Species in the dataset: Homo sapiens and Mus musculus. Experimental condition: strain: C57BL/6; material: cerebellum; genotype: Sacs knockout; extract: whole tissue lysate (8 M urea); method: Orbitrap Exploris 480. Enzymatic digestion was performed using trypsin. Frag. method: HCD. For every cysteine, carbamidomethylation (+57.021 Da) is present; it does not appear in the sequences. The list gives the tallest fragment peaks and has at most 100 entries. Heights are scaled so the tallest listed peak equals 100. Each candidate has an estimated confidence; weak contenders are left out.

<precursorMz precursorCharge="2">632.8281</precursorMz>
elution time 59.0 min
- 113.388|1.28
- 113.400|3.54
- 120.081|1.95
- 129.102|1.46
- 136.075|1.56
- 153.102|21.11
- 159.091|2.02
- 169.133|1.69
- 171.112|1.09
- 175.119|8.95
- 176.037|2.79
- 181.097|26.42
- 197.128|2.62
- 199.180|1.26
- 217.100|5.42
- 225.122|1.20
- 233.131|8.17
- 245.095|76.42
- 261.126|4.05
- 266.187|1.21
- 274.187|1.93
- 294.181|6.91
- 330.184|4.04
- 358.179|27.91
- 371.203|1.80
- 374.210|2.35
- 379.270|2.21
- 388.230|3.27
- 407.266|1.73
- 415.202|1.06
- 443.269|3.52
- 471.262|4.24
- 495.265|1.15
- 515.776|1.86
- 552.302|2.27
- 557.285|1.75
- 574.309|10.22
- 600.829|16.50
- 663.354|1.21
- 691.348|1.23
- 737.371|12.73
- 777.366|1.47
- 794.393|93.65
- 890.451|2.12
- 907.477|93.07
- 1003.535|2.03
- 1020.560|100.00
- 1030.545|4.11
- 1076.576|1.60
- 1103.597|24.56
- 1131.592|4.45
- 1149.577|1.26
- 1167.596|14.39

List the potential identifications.
PM(ox)ILGYWNVR - 99%

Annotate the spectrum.
m/z 136.075: immonium Y
m/z 159.091: immonium W
m/z 171.112: int. LG
m/z 175.119: y1+
m/z 181.097: b2-CH4SO+
m/z 217.100: a2+
m/z 233.131: int. M(ox)I-CO
m/z 245.095: b2+
m/z 261.126: int. M(ox)I
m/z 274.187: y2+
m/z 294.181: b3-CH4SO+
m/z 330.184: a3+
m/z 358.179: b3+
m/z 371.203: y3-NH3+
m/z 374.210: int. M(ox)IL
m/z 388.230: y3+
m/z 407.266: b4-CH4SO+
m/z 443.269: a4+
m/z 471.262: b4+
m/z 557.285: y4-NH3+
m/z 574.309: y4+
m/z 600.829: p-CH4SO++
m/z 663.354: a6+
m/z 691.348: b6+
m/z 737.371: y5+
m/z 777.366: y6-NH3+
m/z 794.393: y6+
m/z 890.451: y7-NH3+
m/z 907.477: y7+
m/z 1003.535: y8-NH3+
m/z 1020.560: y8+
m/z 1103.597: y9-CH4SO+
m/z 1167.596: y9+

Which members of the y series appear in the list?
y1, y2, y3, y4, y5, y6, y7, y8 and y9.

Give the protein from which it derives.
Glutathione S-transferase Mu 1 (Gstm1, P10649, Mus musculus), residues 2 to 11.

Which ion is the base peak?
The m/z 1020.560 peak is y8+, meaning the last 8 residues (ILGYWNVR), charge 1+.